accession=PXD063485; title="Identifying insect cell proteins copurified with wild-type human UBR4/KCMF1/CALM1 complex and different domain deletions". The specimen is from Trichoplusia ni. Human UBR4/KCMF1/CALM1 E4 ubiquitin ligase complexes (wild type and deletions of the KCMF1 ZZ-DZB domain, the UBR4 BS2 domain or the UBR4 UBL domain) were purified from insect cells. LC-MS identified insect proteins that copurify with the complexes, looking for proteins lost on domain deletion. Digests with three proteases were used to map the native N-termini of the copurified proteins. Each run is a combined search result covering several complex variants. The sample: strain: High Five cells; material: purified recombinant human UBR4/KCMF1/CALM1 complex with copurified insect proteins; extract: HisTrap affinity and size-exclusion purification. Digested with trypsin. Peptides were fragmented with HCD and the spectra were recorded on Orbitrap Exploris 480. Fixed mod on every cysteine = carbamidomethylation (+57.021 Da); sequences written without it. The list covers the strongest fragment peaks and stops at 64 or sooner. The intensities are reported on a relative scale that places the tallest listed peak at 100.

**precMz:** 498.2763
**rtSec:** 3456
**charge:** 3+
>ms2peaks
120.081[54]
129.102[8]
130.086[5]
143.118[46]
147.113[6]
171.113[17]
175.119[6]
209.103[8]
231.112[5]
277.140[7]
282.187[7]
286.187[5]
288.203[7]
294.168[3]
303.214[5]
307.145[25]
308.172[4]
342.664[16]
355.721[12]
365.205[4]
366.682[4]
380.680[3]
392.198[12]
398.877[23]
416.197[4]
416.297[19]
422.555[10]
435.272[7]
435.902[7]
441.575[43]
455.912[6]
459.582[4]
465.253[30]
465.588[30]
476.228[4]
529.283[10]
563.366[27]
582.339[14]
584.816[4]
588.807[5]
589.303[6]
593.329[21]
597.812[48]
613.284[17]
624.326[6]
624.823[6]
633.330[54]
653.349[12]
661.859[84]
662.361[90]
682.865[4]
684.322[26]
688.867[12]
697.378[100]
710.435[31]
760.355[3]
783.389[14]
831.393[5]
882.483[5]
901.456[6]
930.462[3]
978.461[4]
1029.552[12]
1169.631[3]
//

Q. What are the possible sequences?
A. VAHRFGDFFIRK - high

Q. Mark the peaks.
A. 120.081 [immonium F], 129.102 [y1-H2O], 130.086 [y1-NH3], 143.118 [a2], 147.113 [y1], 171.113 [b2], 209.103 [internal AH], 282.187 [y4^2], 286.187 [y2-NH3], 294.168 [internal HR], 303.214 [y2], 308.172 [b3], 355.721 [y5^2], 365.205 [internal AHR], 392.198 [b7^2], 416.297 [y3], 441.575 [y10^3], 465.253 [y11^3], 465.588 [y11^3 13C], 476.228 [internal RFGD], 563.366 [y4], 584.816 [y9-NH3^2], 593.329 [y9^2], 653.349 [y10-NH3^2], 661.859 [y10^2], 662.361 [y10^2 13C], 688.867 [y11-NH3^2], 697.378 [y11^2], 710.435 [y5], 783.389 [b7], 882.483 [y7], 930.462 [b8], 1029.552 [y8]